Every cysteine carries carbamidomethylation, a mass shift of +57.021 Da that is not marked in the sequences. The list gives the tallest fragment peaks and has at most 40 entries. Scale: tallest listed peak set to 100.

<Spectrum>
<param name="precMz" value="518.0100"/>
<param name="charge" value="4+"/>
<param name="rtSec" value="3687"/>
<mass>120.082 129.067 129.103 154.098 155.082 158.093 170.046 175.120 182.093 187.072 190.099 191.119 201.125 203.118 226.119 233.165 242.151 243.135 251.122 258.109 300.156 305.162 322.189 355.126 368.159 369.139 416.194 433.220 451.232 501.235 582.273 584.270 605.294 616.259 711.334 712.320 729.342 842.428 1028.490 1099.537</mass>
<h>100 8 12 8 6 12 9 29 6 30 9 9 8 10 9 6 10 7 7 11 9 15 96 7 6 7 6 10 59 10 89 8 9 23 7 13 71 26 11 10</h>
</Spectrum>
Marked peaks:
ion	m/z
immonium F	120.082
int AG	129.067
y1-NH3	158.093
y1	175.120
int GE	187.072
y3++	226.119
int LQ	242.151
int EL	243.135
b4++	251.122
int EQ	258.109
int GEL	300.156
y2-NH3	305.162
y2	322.189
y3-H2O	433.220
y3	451.232
b4	501.235
y4	582.273
b11-H2O++	605.294
b5	616.259
b6-H2O	711.334
b6-NH3	712.320
b6	729.342
b7	842.428
y8	1028.490
y9	1099.537
Leading candidate: DKEQDLLQAGELFMEFR (very high)
Mods: none
Elemental formula: C91H141N23O30S
Error: +8.4 ppm
Matched intensity: 85%
Backbone bonds with an ion: 10 of 16
Species: Homo sapiens
Observed mass: 2068.011 Da
Residues whose order the peaks leave open: D1-Q4, G10-F13

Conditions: Source organism: Homo sapiens. For digestion, trypsin was used. Fragmentation: HCD.